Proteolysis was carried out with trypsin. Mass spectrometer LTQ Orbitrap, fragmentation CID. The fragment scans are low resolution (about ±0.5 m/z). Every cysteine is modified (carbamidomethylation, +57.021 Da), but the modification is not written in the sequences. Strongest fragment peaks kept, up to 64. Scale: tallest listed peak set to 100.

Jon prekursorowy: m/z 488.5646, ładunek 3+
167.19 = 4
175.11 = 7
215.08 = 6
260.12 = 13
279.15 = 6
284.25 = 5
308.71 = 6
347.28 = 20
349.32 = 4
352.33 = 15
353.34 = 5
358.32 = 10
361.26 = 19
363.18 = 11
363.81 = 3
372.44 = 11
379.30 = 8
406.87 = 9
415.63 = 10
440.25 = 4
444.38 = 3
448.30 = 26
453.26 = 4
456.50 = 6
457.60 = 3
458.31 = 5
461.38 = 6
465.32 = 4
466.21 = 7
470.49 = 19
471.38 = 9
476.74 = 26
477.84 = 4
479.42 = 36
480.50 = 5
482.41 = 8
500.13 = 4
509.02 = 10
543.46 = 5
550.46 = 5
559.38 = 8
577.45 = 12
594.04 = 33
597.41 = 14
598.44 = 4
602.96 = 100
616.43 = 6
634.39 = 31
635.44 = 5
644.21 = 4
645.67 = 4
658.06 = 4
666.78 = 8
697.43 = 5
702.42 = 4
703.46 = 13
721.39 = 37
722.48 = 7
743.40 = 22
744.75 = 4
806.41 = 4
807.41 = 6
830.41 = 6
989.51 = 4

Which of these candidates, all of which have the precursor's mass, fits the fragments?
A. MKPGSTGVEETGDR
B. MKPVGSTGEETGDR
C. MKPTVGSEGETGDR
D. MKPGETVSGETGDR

Choose D, MKPGETVSGETGDR. The matched b and y ions number 14 for A, 14 for B, 16 for C and 21 for D.

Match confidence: 0.99
Interpreted peaks: 175.11 (y1) | 347.28 (y3) | 448.30 (y4) | 577.45 (y5) | 634.39 (y6) | 721.39 (y7) | 361.26 (y7 2+) | 461.38 (y9 2+) | 602.96 (y12 2+) | 260.12 (b2) | 543.46 (b5) | 743.40 (b7) | 372.44 (b7 2+) | 830.41 (b8) | 415.63 (b8 2+) | 444.38 (b9 2+) | 509.02 (b10 2+) | 352.33 (y7-H2O 2+) | 594.04 (y12-H2O 2+) | 363.18 (b7-H2O 2+) | 406.87 (b8-H2O 2+) | 635.44 (y6 iso1) | 722.48 (y7 iso1)